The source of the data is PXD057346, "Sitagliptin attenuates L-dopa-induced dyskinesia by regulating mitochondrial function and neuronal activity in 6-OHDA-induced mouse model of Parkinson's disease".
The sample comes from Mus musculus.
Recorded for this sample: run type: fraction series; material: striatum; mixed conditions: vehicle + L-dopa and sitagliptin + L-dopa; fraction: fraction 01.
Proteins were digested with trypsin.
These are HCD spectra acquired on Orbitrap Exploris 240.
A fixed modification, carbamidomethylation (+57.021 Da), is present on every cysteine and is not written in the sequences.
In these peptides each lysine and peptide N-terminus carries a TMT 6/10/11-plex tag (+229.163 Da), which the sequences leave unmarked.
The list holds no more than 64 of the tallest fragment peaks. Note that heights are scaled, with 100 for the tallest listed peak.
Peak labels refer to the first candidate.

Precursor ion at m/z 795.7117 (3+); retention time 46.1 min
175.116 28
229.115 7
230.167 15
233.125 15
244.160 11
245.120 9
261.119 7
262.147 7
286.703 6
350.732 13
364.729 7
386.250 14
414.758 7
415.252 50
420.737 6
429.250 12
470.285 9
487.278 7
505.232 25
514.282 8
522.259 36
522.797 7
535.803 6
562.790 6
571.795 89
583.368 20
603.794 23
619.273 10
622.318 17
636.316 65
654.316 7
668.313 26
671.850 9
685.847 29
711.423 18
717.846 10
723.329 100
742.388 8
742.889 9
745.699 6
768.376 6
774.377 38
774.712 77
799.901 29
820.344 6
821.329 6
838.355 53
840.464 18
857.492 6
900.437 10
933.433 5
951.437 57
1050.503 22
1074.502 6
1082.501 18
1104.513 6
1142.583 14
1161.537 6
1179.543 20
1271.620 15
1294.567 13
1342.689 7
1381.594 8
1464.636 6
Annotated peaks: 175.116 is y1 | 262.147 is y2 | 522.259 is y4 | 723.329 is y6 | 838.355 is y7 | 951.437 is y8 | 1050.503 is y9 | 1179.543 is y10 | 1294.567 is y11 | 1381.594 is y12 | 244.160 is b2^2+ | 364.729 is b4^2+ | 857.492 is b5 | 429.250 is b5^2+ | 603.794 is b8^2+ | 668.313 is b9^2+ | 717.846 is b10^2+ | 245.120 is y2-NH3 | 505.232 is y4-NH3 | 619.273 is y5-NH3 | 820.344 is y7-H2O | 821.329 is y7-NH3 | 933.433 is y8-H2O | 1161.537 is y10-H2O | 1464.636 is y13-CH4SO | 470.285 is b2-NH3 | 583.368 is b3-NH3 | 711.423 is b4-NH3 | 840.464 is b5-NH3 | 420.737 is b5-NH3^2+ | 1142.583 is b8-CH4SO | 1271.620 is b9-CH4SO | 774.377 is p-CH4SO^3+ | 229.115 is internal EV | 233.125 is internal PY-CO | 261.119 is internal PY | 230.167 is intact tag | 774.712 is p-CH4SO^3+ 13C
Proposed sequence: TRIQEM(+15.99)SDEVLDSNPYSR (near certain, 99%)
Calculated monoisotopic mass: 2384.1481 Da | Precursor error: -14.6 ppm | Bonds covered: 13 of 17 | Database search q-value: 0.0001 | Neutral mass: 2384.113 Da